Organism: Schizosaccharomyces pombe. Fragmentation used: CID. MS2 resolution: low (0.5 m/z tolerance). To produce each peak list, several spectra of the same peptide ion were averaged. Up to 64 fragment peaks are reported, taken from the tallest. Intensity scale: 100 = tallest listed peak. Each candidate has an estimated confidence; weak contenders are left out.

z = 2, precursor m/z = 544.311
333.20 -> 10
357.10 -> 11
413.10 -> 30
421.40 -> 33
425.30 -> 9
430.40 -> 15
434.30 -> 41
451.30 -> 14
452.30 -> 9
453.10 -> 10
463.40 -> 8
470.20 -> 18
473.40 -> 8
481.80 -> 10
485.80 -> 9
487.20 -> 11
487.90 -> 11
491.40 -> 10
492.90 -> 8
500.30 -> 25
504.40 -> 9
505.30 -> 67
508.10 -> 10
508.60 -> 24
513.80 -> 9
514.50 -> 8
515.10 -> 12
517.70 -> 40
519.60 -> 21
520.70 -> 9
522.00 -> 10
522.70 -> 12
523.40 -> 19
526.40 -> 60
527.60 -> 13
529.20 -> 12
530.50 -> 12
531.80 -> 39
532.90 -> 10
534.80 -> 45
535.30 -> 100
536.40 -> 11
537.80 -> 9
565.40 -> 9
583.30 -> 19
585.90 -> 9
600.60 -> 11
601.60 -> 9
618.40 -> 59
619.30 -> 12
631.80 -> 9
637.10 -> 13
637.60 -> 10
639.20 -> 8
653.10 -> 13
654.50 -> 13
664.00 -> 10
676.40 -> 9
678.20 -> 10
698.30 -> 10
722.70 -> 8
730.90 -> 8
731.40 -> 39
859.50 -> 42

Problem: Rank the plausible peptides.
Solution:
1. LDQLLATWK [secure, 99%]

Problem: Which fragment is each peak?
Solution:
| m/z | ion |
|---|---|
| 535.30 | prec-H2O 2+ |
| 505.30 | y4 |
| 618.40 | y5 |
| 859.50 | y7 |
| 434.30 | y3 |
| 731.40 | y6 |
| 583.30 | b5 |
| 470.20 | b4 |
| 654.50 | b6 |
| 619.30 | y5 13C |
| 357.10 | b3 |
| 333.20 | y2 |
| 565.40 | b5-H2O |

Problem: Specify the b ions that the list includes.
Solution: b3, b4, b5 and b6.